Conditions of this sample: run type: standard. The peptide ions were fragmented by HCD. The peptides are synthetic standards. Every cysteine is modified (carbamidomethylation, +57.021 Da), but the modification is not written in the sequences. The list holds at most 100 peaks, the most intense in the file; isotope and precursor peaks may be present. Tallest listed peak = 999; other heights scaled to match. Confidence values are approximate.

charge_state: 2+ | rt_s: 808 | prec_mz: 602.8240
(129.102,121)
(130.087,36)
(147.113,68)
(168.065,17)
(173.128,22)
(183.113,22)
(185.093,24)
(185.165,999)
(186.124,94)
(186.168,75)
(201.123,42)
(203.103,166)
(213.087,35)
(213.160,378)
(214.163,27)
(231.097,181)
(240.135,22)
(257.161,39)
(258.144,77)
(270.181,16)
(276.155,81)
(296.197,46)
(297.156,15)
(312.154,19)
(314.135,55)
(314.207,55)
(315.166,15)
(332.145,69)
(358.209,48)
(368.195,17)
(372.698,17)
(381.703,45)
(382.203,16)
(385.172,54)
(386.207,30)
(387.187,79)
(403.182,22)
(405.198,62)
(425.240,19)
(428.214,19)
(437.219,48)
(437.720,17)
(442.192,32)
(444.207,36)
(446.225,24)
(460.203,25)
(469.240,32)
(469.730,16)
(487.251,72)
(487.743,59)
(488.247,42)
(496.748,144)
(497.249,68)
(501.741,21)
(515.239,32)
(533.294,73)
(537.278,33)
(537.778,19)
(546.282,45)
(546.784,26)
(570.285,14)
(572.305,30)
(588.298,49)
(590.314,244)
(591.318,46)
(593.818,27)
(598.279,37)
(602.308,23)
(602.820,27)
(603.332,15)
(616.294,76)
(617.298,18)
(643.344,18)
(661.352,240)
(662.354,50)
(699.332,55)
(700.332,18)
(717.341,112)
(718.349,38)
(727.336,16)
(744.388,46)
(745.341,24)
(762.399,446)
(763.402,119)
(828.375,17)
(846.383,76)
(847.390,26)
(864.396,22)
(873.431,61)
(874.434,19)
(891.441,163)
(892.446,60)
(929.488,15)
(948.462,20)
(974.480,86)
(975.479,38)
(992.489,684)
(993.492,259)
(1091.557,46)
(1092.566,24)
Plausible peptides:
- LVTETAGKEEK (0.99)
Mods: none; Formula: C51H89N13O20; Calculated mass: 1203.6347 Da; Matched intensity: 85%
Assigned peaks: y1+ 147.113; y2+ 276.155; y3+ 405.198; y4+ 533.294; y5+ 590.314; y6+ 661.352; y7+ 762.399; y7++ 381.703; y8+ 891.441; y8++ 446.225; y9+ 992.489; y9++ 496.748; y10+ 1091.557; y10++ 546.282; b2+ 213.160; b3+ 314.207; b9+ 929.488; y1-H2O+ 129.102; y1-NH3+ 130.087; y2-H2O+ 258.144; y3-H2O+ 387.187; y5-H2O+ 572.305; y6-H2O+ 643.344; y7-H2O+ 744.388; y7-H2O++ 372.698; y8-H2O+ 873.431; y8-H2O++ 437.219; y9-H2O+ 974.480; y9-H2O++ 487.743; y10-H2O++ 537.278; b3-H2O+ 296.197; b4-H2O+ 425.240; a2+ 185.165; parent-H2O++ 593.818; parent++ 602.820; internal VT-CO 173.128; internal VT-H2O 183.113; internal GK 186.124; internal VT 201.123; internal TE-CO 203.103; internal TE-H2O 213.087; internal TE 231.097; internal AGK 257.161; internal GKE-H2O 297.156; internal TET-H2O 314.135; internal GKE 315.166; internal TET 332.145; internal TAGK 358.209; internal TETA 403.182; internal GKEE 444.207; a2+ M+1 186.168; b2+ M+1 214.163; y7++ M+1 382.203; y8-H2O++ M+1 437.720; y9-H2O++ M+1 488.247; y9++ M+1 497.249; y10-H2O++ M+1 537.778; y10++ M+1 546.784; y5+ M+1 591.318; y6+ M+1 662.354; y7+ M+1 763.402; y8-H2O+ M+1 874.434; y8+ M+1 892.446; y9-H2O+ M+1 975.479; y9+ M+1 993.492; y10+ M+1 1092.566